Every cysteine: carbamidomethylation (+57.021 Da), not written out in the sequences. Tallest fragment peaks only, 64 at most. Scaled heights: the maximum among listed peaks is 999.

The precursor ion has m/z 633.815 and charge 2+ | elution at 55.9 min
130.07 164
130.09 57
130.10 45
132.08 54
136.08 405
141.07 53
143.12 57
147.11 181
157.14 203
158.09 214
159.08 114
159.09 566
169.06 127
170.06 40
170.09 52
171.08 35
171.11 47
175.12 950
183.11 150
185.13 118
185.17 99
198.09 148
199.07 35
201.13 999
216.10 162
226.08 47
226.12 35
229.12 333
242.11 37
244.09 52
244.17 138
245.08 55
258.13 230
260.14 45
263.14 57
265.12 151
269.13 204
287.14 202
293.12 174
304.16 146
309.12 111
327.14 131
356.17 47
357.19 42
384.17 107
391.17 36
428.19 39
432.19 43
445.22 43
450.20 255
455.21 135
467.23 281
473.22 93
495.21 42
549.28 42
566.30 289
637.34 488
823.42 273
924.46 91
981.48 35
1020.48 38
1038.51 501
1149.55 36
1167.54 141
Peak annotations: immonium Y at 136.08 | GT-H2O internal at 141.07 | AV-CO internal at 143.12 | y1-NH3 at 158.09 | GT internal at 159.08 | immonium W at 159.09 | AV internal at 171.11 | y1 at 175.12 | GGT-H2O internal at 198.09 | a2 at 201.13 | GGT internal at 216.10 | EGG-H2O internal at 226.08 | b2 at 229.12 | EGG internal at 244.09 | WA internal at 258.13 | VY internal at 263.14 | YE-CO internal at 265.12 | y2-NH3 at 287.14 | YE internal at 293.12 | y2 at 304.16 | WAV internal at 357.19 | y3-NH3 at 450.20 | y3 at 467.23 | y4-NH3 at 549.28 | y4 at 566.30 | y5 at 637.34 | y6 at 823.42 | y7 at 924.46 | y8 at 981.48 | y9 at 1038.51 | y10-H2O at 1149.55 | y10 at 1167.54
Ranked matches:
- VEGGTWAVYER: high, 99%
Elemental formula: C57H83N15O18 | Explained intensity: 73% | From protein: Gamma-crystallin S (CRYGS, P22914) | Protein positions: 42-52 | Stretches of unproven order: none

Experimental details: The analysed material came from Homo sapiens. Aqueous humor proteins digested for shotgun proteomics; label-free LC-MS/MS on a Q Exactive; MaxQuant search and label-free quantitation. Sample conditions: material: aqueous humor; method: label-free shotgun LC-MS/MS, Q Exactive. Peptides were produced with trypsin as the protease. These are HCD spectra.